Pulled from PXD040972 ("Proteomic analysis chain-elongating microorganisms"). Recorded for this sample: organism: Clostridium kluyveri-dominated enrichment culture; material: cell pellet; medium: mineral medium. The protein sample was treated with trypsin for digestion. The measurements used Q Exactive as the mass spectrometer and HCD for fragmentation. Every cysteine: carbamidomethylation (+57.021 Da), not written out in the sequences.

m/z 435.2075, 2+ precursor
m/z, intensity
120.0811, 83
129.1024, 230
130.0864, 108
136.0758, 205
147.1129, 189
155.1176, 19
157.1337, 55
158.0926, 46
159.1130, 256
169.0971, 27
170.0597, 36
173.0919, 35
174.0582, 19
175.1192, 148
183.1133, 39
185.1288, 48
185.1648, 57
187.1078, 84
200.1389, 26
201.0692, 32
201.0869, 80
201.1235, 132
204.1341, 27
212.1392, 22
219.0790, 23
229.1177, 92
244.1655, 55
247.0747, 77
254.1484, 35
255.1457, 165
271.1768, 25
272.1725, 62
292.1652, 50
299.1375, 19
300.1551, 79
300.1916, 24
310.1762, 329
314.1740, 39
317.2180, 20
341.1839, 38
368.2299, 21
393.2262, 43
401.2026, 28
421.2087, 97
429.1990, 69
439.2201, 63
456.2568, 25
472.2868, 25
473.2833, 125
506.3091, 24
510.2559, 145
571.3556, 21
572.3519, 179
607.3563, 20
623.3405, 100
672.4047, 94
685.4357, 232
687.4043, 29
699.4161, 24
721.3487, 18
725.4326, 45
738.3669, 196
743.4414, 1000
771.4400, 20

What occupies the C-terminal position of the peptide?
K, that is, lysine.

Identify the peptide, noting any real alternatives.
MN(deam)LAEYK
ID confidence: confident, 99%

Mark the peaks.
y1-H2O	129.1024
y1-NH3	130.0864
Imm-Y	136.0758
y1	147.1129
a2	219.0790
b2	247.0747
y2-H2O	292.1652
internal-N(deam)LA	300.1551
y2	310.1762
y3-H2O	421.2087
internal-N(deam)LAE	429.1990
y3	439.2201
y4	510.2559
y5	623.3405
y6	738.3669

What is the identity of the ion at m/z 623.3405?
m/z: 623.3405 | Ion: y5 | Description: the last 5 residues (LAEYK), charge 1+